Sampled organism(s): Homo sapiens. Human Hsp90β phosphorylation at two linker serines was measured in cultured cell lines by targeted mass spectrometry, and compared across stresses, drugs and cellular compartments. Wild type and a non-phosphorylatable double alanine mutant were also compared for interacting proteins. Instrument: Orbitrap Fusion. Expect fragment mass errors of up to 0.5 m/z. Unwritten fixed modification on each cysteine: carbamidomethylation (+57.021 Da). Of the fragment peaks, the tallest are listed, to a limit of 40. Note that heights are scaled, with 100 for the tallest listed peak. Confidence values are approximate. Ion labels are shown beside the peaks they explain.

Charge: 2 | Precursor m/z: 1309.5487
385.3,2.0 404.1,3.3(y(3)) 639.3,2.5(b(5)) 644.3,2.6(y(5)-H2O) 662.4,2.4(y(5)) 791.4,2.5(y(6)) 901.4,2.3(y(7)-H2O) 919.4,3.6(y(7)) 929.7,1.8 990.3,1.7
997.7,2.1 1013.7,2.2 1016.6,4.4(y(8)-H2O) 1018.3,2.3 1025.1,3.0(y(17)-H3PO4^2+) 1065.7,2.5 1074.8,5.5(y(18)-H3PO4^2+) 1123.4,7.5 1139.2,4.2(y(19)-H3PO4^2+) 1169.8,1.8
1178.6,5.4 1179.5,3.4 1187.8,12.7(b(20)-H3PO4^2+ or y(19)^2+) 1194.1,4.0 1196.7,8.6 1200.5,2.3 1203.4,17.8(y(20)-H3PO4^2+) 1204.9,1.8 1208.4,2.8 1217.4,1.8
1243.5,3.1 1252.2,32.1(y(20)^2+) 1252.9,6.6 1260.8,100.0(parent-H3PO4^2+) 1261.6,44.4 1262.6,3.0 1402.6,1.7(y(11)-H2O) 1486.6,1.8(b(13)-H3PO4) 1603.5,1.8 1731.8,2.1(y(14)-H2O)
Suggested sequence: DKEVS(ph)DDEAEEKEDKEEEKEK 99%
Chemical formula: C102H165N26O52P | Intensity explained: 64% | Bond coverage: 6 of 20 | Protein match: Heat shock protein HSP 90-alpha (HSP90AA1, P07900) | Position in protein: 227-247 | Order not shown by the fragments: K2-S5, D6-D14, K19-K21